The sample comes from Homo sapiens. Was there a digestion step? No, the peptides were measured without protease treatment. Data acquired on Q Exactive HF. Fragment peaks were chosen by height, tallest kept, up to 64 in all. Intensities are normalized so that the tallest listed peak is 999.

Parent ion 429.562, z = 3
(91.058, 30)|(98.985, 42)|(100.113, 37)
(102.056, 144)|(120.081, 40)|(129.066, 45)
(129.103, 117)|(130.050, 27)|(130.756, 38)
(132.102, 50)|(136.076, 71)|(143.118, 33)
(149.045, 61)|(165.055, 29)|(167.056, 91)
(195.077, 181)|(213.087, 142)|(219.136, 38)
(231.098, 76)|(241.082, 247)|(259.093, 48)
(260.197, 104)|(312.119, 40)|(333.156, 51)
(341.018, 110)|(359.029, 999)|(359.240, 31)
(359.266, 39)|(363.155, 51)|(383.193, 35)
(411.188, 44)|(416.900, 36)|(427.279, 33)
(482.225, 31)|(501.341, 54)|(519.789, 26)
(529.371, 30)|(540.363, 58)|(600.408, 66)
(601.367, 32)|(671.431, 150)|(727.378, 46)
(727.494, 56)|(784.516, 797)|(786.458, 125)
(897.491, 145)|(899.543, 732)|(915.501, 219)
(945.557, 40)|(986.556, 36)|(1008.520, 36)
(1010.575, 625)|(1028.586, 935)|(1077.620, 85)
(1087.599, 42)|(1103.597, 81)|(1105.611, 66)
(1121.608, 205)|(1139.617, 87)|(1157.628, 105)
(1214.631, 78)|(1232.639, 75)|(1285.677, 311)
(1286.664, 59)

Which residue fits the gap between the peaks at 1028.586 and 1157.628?
Spacing 129.042 -> glutamate (E), residue mass 129.043.

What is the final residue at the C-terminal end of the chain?
That is leucine or isoleucine (L/I).

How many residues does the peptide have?
11 amino acid residues.

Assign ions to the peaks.
102.056 a1, 132.102 y1, 231.098 a2, 241.082 b2-H2O, 259.093 b2, 427.279 y3-NH3, 540.363 y4-NH3, 727.494 y6, 784.516 y7, 899.543 y8, 1010.575 y9-H2O, 1028.586 y9, 1139.617 y10-H2O, 1157.628 y10, 1286.664 precursor

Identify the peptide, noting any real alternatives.
EEEDGGIIRRI (99%)

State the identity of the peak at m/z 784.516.
Assignment for m/z 784.516: y7, i.e. the last 7 residues (GGIIRRI), charge 1+.

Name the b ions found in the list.
b2.

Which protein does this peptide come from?
Peptidyl-prolyl cis-trans isomerase FKBP4 (FKBP4, Q02790), residues 144 to 154.

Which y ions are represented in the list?
y1, y6, y7, y8, y9 and y10.